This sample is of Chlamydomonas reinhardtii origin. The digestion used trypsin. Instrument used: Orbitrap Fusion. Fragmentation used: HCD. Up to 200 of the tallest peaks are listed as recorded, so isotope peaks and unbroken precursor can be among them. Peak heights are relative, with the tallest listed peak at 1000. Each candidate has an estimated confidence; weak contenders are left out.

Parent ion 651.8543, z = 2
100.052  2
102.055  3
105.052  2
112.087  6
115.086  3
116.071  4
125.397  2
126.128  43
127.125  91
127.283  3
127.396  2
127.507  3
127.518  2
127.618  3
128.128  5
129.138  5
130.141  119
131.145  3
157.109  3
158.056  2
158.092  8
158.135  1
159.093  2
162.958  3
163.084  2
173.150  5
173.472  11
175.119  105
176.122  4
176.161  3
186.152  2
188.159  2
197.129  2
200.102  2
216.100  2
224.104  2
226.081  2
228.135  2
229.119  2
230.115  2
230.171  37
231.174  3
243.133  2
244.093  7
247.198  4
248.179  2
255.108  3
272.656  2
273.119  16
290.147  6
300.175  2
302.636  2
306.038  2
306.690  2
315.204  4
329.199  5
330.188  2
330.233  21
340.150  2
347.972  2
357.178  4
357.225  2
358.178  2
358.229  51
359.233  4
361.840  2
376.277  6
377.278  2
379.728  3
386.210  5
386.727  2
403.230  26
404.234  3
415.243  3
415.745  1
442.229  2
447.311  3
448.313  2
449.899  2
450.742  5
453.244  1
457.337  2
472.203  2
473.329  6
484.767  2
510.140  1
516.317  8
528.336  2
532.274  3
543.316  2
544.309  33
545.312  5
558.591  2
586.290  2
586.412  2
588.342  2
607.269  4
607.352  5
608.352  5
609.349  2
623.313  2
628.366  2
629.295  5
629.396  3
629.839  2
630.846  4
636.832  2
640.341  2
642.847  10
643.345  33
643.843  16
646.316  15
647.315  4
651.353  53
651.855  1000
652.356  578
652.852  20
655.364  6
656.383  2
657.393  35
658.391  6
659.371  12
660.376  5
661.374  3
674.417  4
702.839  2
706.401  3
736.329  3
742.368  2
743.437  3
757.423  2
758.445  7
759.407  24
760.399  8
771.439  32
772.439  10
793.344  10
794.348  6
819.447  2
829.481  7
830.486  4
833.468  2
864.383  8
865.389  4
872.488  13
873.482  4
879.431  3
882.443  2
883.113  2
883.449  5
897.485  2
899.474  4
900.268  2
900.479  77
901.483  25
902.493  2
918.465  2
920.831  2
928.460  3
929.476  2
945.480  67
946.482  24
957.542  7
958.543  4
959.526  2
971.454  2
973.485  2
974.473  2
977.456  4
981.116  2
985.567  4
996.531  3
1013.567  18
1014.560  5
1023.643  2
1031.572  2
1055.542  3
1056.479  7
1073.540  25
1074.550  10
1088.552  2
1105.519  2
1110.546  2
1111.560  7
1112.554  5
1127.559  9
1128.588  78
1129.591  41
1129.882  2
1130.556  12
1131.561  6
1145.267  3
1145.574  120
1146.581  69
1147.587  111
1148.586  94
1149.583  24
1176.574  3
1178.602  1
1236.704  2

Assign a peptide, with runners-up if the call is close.
(tmt)-QWLNEIDR
Probability correct: 0.99

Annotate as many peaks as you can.
102.055: immonium E; 112.087: immonium R-17; 126.128: reporter ion; 127.125: reporter ion; 128.128: reporter ion; 129.138: reporter ion; 130.141: reporter ion; 131.145: reporter ion; 157.109: y(1)-18; 158.092: y(1)-17; 159.093: immonium W; 175.119: y(1); 176.122: y(1) 13C; 216.100: int. NE-28; 226.081: int. NE-18; 228.135: int. LN; 229.119: int. ID; 230.171: cleaved tag; 231.174: cleaved tag 13C; 243.133: int. EI; 244.093: int. NE; 273.119: y(2)-17; 290.147: y(2); 330.233: a(1); 357.178: int. LNE; 358.229: b(1); 359.233: b(1) 13C; 403.230: y(3); 404.234: y(3) 13C; 472.203: int. NEID; 516.317: a(2); 532.274: y(4); 544.309: b(2); 545.312: b(2) 13C; 629.295: y(5)-17; 629.396: a(3); 642.847: precursor-18(2+); 643.345: precursor-17(2+); 643.843: precursor-17(2+) 13C; 646.316: y(5); 647.315: y(5) 13C; 651.855: precursor(2+); 652.356: precursor(2+) 13C; 652.852: precursor(2+) 13C2; 657.393: b(3); 658.391: b(3) 13C; 742.368: y(6)-17; 743.437: a(4); 759.407: y(6); 771.439: b(4); 772.439: b(4) 13C; 872.488: a(5); 883.449: b(5)-17; 900.479: b(5); 901.483: b(5) 13C; 902.493: b(5) 13C2; 928.460: y(7)-17; 945.480: y(7); 946.482: y(7) 13C; 985.567: a(6); 996.531: b(6)-17; 1013.567: b(6); 1111.560: b(7)-17; 1112.554: b(7)-17 13C; 1128.588: b(7); 1129.591: b(7) 13C